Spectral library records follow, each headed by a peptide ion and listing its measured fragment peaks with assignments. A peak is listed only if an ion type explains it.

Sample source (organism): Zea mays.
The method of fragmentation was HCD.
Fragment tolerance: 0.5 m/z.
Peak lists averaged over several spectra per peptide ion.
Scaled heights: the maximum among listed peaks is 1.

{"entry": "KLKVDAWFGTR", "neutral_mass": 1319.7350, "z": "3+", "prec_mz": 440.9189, "mz_values": [120.2,157.2,159.1,175.1,225.2,242.2,316.3,333.2,463.4,480.3,481.3,655.5,666.5,737.4], "intensity_values": [0.21,0.15,0.67,0.38,0.11,0.11,0.11,0.78,0.10,1.00,0.22,0.12,0.15,0.10], "assignment": ["imm F","y1-H2O","imm W","y1","b2-NH3","b2","y3-NH3","y3","y4-NH3","y4","y4 M+1","b6","y5","y6"]}
P(correct): 0.99

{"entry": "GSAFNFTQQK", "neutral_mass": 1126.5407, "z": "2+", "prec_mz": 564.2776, "mz_values": [117.1,120.1,145.0,147.1,198.0,216.1,257.1,258.1,275.1,385.2,386.1,387.2,403.2,460.1,504.2,505.2,555.2,651.2,652.2,748.2,765.3,766.3,912.4,913.4,983.4], "intensity_values": [0.10,1.00,0.12,0.20,0.58,0.12,0.22,0.28,0.22,0.17,0.26,0.09,0.18,0.10,0.49,0.17,0.09,0.47,0.15,0.23,0.70,0.34,0.35,0.21,0.10], "assignment": ["a2","imm F","b2","y1","b3-H2O","b3","y2-H2O","y2-NH3","y2","y3-H2O","y3-NH3","y3-NH3 M+1","y3","b5-NH3","y4","y4 M+1","p-H2O(2+)","y5","y5 M+1","y6-NH3","y6","y6 M+1","y7","y7 M+1","y8"]}
P(correct): 0.99